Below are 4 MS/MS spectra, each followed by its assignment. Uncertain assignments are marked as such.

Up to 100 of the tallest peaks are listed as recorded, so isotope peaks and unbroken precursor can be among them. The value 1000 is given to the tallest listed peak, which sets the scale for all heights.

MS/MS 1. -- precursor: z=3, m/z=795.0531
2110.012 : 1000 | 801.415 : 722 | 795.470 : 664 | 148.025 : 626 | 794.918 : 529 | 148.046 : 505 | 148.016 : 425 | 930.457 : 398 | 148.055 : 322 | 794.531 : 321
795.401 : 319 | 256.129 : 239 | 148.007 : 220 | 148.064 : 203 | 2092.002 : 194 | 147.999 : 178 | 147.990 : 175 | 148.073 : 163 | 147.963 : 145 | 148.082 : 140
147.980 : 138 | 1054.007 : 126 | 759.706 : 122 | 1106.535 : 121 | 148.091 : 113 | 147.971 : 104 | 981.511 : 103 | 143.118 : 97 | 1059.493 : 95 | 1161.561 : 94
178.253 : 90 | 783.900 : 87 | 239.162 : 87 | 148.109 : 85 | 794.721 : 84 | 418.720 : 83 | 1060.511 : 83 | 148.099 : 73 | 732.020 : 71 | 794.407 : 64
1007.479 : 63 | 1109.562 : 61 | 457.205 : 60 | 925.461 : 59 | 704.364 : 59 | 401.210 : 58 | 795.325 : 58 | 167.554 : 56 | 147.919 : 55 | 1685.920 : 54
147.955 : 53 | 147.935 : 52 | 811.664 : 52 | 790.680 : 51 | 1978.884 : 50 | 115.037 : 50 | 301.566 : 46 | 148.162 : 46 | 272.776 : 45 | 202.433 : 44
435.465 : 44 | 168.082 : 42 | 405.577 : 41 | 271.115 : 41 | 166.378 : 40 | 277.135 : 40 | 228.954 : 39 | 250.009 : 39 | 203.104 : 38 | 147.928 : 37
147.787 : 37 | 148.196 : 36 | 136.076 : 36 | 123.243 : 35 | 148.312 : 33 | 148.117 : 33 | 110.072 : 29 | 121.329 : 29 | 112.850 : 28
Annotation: {"704.364": "y5", "801.415": "y6", "401.210": "y6(2+)", "930.457": "y7", "1059.493": "y8", "2110.012": "y17", "981.511": "b9", "1109.562": "b10", "2092.002": "y17-H2O", "256.129": "b3-H2O", "136.076": "imm Y"}
Hits:
1. ATTPAR[Label:13C(6)15N(4)]EPFQNTEEPYENIR[Label:13C(6)15N(4)] (90%)
Formula: C90[13C]12H155N21[15N]8O36; From protein: Paired immunoglobulin-like type 2 receptor alpha (PILRA, Q9UKJ1); Observed mass: 2382.137 Da; Stretches of unproven order: A1-T3, P4-F9, N11-T12, Y16-R20

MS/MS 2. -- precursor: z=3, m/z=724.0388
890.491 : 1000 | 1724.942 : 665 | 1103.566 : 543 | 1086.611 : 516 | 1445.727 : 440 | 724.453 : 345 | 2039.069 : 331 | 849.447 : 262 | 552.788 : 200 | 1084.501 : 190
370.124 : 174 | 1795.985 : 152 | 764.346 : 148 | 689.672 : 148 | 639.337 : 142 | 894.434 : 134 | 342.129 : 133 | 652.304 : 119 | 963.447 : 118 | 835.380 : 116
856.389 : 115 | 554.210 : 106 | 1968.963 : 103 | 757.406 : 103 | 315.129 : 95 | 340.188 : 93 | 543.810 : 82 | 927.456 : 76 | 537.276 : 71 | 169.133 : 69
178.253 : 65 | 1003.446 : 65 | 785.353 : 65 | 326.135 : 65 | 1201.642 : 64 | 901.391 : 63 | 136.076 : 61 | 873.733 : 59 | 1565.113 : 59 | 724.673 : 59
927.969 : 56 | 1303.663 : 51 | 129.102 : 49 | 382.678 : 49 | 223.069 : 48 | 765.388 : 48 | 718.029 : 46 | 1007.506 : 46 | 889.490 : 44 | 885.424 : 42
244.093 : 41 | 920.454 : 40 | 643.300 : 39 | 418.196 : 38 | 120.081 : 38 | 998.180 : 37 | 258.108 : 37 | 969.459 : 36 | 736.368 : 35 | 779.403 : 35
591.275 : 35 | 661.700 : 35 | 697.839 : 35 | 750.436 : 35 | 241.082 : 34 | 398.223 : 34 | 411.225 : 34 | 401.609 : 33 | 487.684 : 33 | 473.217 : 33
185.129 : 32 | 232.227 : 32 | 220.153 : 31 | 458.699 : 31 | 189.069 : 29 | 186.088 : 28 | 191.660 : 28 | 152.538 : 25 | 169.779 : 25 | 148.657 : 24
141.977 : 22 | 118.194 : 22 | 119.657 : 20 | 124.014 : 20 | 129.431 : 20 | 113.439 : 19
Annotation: {"890.491": "y8", "1086.611": "y10", "543.810": "y10(2+)", "1201.642": "y11", "1724.942": "y16", "1795.985": "y17", "2039.069": "y20", "189.069": "b2", "785.353": "b8", "856.389": "b9", "1084.501": "b11", "889.490": "y17-H2O(2+)", "244.093": "int GGE", "258.108": "int GEA", "315.129": "int QDA", "340.188": "int PEL", "411.225": "int APEL", "639.337": "int PELALD"}
Hits:
1. MGGEAPELALDPVPQDASTK[Label:13C(6)15N(2)]K[Label:13C(6)15N(2)] (85%)
Formula: C80[13C]12H152N20[15N]4O33S; From protein: Apoptosis regulator BAX (BAX, Q07812); Observed mass: 2169.095 Da; Stretches of unproven order: G3-E4, P6-L8, P12-V13, P14-K21

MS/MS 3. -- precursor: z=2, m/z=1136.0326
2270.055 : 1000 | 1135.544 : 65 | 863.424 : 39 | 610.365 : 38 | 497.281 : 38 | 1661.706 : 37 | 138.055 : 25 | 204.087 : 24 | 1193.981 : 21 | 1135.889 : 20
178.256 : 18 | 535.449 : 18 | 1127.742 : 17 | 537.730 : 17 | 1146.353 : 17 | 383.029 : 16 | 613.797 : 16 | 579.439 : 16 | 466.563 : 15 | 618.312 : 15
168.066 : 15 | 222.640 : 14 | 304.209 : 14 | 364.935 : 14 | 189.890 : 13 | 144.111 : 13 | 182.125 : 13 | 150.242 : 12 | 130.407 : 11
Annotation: {"497.281": "y5", "610.365": "y6", "863.424": "y15(2+)", "1661.706": "b14"}
Hits:
1. AMEVDER[Label:13C(6)15N(4)]PTEQYSDIGGLDK[Label:13C(6)15N(2)] (60%)
Observed mass: 2270.051 Da

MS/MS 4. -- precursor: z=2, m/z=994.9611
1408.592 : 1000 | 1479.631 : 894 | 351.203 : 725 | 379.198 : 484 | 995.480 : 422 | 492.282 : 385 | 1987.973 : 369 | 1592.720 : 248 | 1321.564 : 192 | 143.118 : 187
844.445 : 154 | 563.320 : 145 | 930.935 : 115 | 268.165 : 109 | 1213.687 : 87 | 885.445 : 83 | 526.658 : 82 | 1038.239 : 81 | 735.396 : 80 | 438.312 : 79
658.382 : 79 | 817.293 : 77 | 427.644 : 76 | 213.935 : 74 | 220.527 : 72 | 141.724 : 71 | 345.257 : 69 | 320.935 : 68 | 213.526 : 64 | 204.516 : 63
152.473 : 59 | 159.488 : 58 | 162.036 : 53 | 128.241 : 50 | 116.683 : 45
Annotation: {"658.382": "y5", "844.445": "y7", "1321.564": "y11", "1408.592": "y12", "1479.631": "y13", "1592.720": "y14", "379.198": "b4-H2O", "492.282": "b5-H2O", "563.320": "b6-H2O", "268.165": "int PGL"}
Hits:
1. EPGLLASC[Carbamidomethyl]SDDGEVAFWK[Label:13C(6)15N(2)] (90%)
Formula: C81[13C]6H129N19[15N]2O30S; From protein: Probable cytosolic iron-sulfur protein assembly protein CIAO1 (CIAO1, O76071); Observed mass: 1987.908 Da; Stretches of unproven order: E1-L4, C8-D11, G12-E13, V14-K18

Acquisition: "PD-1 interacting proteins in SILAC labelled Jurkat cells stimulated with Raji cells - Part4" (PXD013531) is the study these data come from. Sample: Homo sapiens. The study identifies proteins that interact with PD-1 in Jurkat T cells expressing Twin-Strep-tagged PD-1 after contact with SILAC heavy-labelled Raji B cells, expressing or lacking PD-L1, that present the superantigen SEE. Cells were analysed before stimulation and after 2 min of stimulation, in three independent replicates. Jurkat-PD-1-OST cells mixed with SILAC heavy (Lys8/Arg10) Raji cells plus SEE, lysed in n-dodecyl-β-maltoside, Strep-Tactin affinity purification, trypsin digestion; Orbitrap Fusion Lumos HCD data-dependent acquisition. enzyme=trypsin. The peptides were measured on Orbitrap Fusion Lumos. Peaks come from MaxQuant's processed lists, in which most multiply charged fragments are given as 1+.